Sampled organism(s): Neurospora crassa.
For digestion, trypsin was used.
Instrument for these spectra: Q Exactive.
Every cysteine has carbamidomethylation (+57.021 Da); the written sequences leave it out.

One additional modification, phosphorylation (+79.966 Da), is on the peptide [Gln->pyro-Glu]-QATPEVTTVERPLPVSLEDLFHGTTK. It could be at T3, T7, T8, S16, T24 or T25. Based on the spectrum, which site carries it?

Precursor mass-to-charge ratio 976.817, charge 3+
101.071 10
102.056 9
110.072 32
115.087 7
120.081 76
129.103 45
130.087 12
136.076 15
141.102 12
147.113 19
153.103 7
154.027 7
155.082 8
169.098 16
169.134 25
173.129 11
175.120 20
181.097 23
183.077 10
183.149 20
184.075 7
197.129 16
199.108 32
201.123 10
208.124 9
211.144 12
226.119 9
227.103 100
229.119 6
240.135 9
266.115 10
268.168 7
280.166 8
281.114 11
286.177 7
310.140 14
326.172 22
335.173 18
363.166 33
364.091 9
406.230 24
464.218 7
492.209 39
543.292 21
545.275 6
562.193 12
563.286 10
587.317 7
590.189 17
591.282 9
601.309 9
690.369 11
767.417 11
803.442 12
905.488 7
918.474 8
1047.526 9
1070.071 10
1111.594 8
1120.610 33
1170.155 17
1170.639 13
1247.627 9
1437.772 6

The site of modification is T3; the peptide is [Gln->pyro-Glu]-QAT[Phospho]PEVTTVERPLPVSLEDLFHGTTK. The observation of b5+ at 590.189, y20++ at 1120.610 and y21++ at 1170.155 is consistent with T3 and inconsistent with T7. Looking at b5+ at 590.189, y20++ at 1120.610 and y21++ at 1170.155, the match is with T3, not with T8. Checked against b5+ at 590.189, y20++ at 1120.610 and y21++ at 1170.155: T3 fits, no fit for S16.

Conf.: 0.99
Interpreted peaks:
101.071  immonium Q
102.056  immonium E
110.072  immonium H
120.081  immonium F
129.103  y1-H2O+
130.087  y1-NH3+
147.113  y1+
155.082  a2+
169.134  int. PV-CO
173.129  int. VT-CO
183.077  b2+
183.149  int. PL-CO
197.129  int. PV
199.108  int. PE-CO
201.123  int. VT
211.144  int. PL
227.103  int. PE
229.119  int. EV
266.115  b3-H3PO4+
326.172  int. PEV
363.166  b4-H3PO4+
364.091  b3+
406.230  y4+
492.209  b5-H3PO4+
543.292  y5+
562.193  a5+
590.189  b5+
591.282  b6-H3PO4+
690.369  y6+
803.442  y7+
905.488  y16++
918.474  y8+
1047.526  y9+
1070.071  y19++
1111.594  y20-H2O++
1120.610  y20++
1170.155  y21++
1247.627  y11+